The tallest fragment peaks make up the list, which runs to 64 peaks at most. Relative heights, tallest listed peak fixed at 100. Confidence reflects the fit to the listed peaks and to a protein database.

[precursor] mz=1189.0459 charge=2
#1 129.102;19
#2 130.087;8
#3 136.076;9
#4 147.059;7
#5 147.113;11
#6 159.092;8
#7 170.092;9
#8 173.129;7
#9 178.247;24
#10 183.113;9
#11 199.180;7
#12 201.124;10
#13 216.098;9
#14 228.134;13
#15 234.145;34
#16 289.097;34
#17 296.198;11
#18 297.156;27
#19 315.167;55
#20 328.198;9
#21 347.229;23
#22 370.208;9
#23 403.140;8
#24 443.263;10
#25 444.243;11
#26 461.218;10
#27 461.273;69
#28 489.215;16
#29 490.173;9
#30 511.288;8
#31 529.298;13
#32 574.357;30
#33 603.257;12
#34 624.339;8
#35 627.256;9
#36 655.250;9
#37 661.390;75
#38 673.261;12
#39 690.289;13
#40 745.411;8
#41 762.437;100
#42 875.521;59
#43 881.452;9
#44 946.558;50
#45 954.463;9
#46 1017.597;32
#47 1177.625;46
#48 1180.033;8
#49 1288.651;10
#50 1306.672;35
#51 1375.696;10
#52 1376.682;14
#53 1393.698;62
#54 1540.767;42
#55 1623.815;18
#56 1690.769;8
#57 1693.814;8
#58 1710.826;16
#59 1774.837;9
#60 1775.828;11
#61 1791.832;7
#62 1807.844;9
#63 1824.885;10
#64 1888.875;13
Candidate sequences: none found
Precursor neutral mass: 2376.077 Da

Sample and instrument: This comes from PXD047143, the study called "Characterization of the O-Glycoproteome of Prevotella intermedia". Derived from Prevotella intermedia ATCC 25611 = DSM 20706. The sample: strain: ATCC 25611. The protease used was trypsin. For these measurements the instrument was Orbitrap Fusion Lumos.